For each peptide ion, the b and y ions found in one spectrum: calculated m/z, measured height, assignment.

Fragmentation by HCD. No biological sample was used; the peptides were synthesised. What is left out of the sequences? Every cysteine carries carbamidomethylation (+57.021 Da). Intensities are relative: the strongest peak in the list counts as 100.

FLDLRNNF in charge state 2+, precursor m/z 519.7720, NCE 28
166.0863[4] [y1]
261.1598[14] [b2]
376.1867[6] [b3]
437.2325[1] [b7²⁺]
446.2378[1] [y7²⁺]
550.2732[6] [y4]
645.3719[2] [b5]
663.3573[21] [y5]
759.4148[2] [b6]
778.3842[100] [y6]
873.4577[6] [b7]
891.4683[16] [y7]

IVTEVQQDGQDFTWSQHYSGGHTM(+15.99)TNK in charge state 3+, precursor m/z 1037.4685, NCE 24
213.1598[29] [b2]
314.2074[7] [b3]
443.2500[36] [b4]
542.3184[21] [b5]
670.3770[7] [b6]
732.3203[14] [y13²⁺]
798.4356[7] [b7]
875.8837[14] [y15²⁺]
913.4625[7] [b8]
948.4203[7] [y9]
949.4180[21] [y16²⁺]
1000.4609[7] [b17²⁺]
1006.9314[14] [y17²⁺]
1070.9607[7] [y18²⁺]
1099.4714[57] [y19²⁺]
1156.9849[79] [y20²⁺]
1221.0142[64] [y21²⁺]
1285.0435[100] [y22²⁺]
1334.5776[43] [y23²⁺]
1399.0990[14] [y24²⁺]
1449.6228[71] [y25²⁺]

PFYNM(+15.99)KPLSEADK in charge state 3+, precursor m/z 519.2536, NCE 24
147.1128[12] [y1]
245.1284[29] [b2]
262.1397[3] [y2]
333.1768[6] [y3]
380.1978[37] [y7²⁺]
399.1862[14] [b6²⁺]
408.1918[6] [b3]
444.2453[4] [y8²⁺]
447.7126[3] [b7²⁺]
462.2195[3] [y4]
504.2546[3] [b8²⁺]
517.7630[6] [y9²⁺]
522.2347[6] [b4]
549.2515[13] [y5]
574.7844[17] [y10²⁺]
612.2919[5] [b10²⁺]
647.8105[8] [b11²⁺]
656.3161[100] [y11²⁺]
662.3356[6] [y6]
669.2701[12] [b5]
705.3239[26] [b12²⁺]
729.8503[73] [y12²⁺]
759.3883[74] [y7]
797.3651[10] [b6]
887.4833[2] [y8]

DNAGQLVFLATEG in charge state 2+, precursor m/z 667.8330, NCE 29
205.0819[45] [y2]
230.0771[100] [b2]
301.1143[57] [b3]
306.1296[81] [y3]
377.1667[96] [y4]
486.1943[32] [b5]
490.2508[30] [y5]
599.2784[68] [b6]
637.3192[51] [y6]
698.3468[68] [b7]
845.4152[43] [b8]
958.4993[38] [b9]

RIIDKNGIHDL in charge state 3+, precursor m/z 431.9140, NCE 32
132.1019[53] [y1]
247.1288[18] [y2]
270.1924[25] [b2]
313.7029[3] [b5²⁺]
334.6718[1] [y6²⁺]
370.7243[12] [b6²⁺]
383.2765[35] [b3]
384.1878[55] [y3]
398.7192[3] [y7²⁺]
455.7771[6] [b8²⁺]
497.2718[4] [y4]
498.3035[100] [b4]
524.3065[27] [b9²⁺]
554.2933[25] [y5]
581.8200[16] [b10²⁺]
626.3984[27] [b5]
668.3362[19] [y6]
740.4413[1] [b6]
796.4312[2] [y7]
797.4628[4] [b7]
910.5469[5] [b8]

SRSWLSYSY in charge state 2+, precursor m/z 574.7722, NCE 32
182.0812[100] [y1]
244.1404[3] [b2]
269.1132[92] [y2]
331.1725[5] [b3]
359.1876[4] [b6²⁺]
432.1765[3] [y3]
440.7192[1] [b7²⁺]
484.2352[2] [b8²⁺]
517.2518[14] [b4]
630.3358[43] [b5]
717.3679[73] [b6]
880.4312[74] [b7]
967.4632[43] [b8]